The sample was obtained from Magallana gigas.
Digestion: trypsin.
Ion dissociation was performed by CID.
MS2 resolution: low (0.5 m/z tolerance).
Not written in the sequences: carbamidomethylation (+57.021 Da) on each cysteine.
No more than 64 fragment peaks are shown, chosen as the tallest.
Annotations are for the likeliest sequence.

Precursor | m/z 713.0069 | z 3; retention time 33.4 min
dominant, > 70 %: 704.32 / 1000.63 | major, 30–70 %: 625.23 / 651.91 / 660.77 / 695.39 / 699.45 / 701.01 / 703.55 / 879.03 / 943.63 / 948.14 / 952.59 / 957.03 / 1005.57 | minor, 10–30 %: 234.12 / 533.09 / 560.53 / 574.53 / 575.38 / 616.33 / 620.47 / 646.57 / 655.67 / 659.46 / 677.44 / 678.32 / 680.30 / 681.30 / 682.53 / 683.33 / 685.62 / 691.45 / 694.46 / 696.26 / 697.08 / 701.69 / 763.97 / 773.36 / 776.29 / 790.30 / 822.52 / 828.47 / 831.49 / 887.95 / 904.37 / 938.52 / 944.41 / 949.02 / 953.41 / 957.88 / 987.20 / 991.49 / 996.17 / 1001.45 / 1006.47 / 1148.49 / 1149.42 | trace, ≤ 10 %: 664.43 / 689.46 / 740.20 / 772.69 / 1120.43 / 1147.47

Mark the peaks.
234.12: y2, 575.38: y5, 773.36: y7, 699.45: y12^2+, 763.97: y13^2+, 828.47: y14^2+, 957.03: y16^2+, 1000.63: y17^2+, 740.20: b6, 831.49: b14^2+, 887.95: b15^2+, 952.59: b16^2+, 996.17: b17^2+, 659.46: y6-NH3, 822.52: b14-H2O^2+, 879.03: b15-H2O^2+, 943.63: b16-H2O^2+

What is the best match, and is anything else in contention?
HSQEEENRPEQPTVLESK 0.99

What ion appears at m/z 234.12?
At m/z 234.12 the ion is y2, which denotes the last 2 residues (SK), charge 1+.

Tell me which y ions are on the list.
y2, y5, y7, y12, y13, y14, y16 and y17.